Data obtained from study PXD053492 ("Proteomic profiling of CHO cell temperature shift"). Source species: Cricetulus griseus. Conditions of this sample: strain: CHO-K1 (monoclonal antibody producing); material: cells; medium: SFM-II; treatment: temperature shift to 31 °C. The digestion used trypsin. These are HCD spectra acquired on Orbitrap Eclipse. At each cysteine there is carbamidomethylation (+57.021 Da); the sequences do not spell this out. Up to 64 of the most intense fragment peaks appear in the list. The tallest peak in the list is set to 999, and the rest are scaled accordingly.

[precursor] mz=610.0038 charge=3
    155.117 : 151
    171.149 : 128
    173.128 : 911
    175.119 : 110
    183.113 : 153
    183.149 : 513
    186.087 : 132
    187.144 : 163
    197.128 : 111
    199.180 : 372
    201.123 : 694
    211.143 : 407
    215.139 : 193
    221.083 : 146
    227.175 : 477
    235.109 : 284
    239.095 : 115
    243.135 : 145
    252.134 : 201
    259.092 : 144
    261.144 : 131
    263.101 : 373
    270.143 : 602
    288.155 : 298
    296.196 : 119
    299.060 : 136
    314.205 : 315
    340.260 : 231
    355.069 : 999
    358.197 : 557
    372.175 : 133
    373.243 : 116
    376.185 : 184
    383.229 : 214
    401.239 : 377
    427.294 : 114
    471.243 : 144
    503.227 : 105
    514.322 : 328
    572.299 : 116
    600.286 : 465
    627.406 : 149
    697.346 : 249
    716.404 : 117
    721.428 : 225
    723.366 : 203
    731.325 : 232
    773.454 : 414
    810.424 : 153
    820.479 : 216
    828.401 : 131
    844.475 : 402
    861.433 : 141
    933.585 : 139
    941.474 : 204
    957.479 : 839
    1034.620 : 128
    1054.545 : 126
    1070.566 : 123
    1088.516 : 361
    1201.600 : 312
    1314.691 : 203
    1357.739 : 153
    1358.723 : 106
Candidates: {"LSSLIILMPHHVEPLE": "confident"}
Modifications: none
Calculated monoisotopic mass: 1826.9964 Da
Bond coverage: 10 of 15
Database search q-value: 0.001
Neutral mass: 1826.990 Da
Termini: one end was not made by the enzyme
Residues whose order the peaks leave open: L1-S2, P9-H10, H11-E13, L15-E16
Annotation: 173.128 -> a2 | 183.113 -> b2-H2O | 201.123 -> b2 | 243.135 -> y2-H2O | 261.144 -> y2 | 270.143 -> b3-H2O | 288.155 -> b3 | 296.196 -> int(SLI-H2O) | 314.205 -> int(SLI) | 340.260 -> int(LII) | 358.197 -> y3 | 372.175 -> int(PHH) | 373.243 -> a4 | 383.229 -> b4-H2O | 401.239 -> b4 | 427.294 -> int(SLII) | 471.243 -> int(PHHV) | 514.322 -> b5 | 600.286 -> int(PHHVE) | 627.406 -> b6 | 723.366 -> y6 | 957.479 -> y8 | 1088.516 -> y9 | 1201.600 -> y10 | 1314.691 -> y11